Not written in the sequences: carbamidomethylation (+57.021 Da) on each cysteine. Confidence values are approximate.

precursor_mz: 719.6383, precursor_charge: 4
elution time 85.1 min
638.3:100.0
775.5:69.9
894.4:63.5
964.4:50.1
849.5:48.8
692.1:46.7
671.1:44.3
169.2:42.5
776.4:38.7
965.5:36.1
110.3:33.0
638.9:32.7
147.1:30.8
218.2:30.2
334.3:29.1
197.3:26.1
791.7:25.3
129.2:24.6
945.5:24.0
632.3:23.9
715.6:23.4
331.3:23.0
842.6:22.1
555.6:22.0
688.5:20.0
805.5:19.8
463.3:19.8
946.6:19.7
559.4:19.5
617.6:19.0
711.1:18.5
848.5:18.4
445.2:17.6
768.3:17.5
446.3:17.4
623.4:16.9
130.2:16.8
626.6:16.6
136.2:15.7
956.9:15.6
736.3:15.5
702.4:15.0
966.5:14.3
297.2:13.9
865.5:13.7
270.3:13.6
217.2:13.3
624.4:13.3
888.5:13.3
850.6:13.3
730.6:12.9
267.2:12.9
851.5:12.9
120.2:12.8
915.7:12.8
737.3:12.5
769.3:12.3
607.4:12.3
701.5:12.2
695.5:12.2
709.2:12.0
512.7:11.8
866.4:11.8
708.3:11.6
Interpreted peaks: Imm-H = 110.3 | y1-H2O = 129.2 | y1 = 147.1 | a2 = 169.2 | b2 = 197.3 | y2 = 218.2 | y3 = 331.3 | b3 = 334.3 | y4 = 446.3 | b4 = 463.3 | y5 = 559.4 | b10++ = 617.6 | b5 = 623.4 | y17+++ = 638.3 | y6 = 688.5 | y7 = 775.5 | y7 isotope = 776.4 | b7 = 849.5 | b7 isotope = 850.6 | b15++ = 915.7 | y9 = 945.5 | y17++ = 956.9 | b8 = 964.4 | b8 isotope = 965.5
Best match: [Delta:H(2)C(2)]-VAHECILDIRPLKEETGISELDIAK
Estimated probability: 0.85
Mods: an acetaldehyde adduct on the N-terminus | Error: +2.8 ppm | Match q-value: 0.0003

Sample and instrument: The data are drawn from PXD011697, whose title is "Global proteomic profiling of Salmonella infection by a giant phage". The sample is from Salmonella phage SPN3US. The sample: material: cells; medium: M9CA medium with glucose. Digestion enzyme: trypsin. Spectra were acquired on Orbitrap Fusion Lumos. Fragment masses are of low resolution, good to about 0.5 m/z.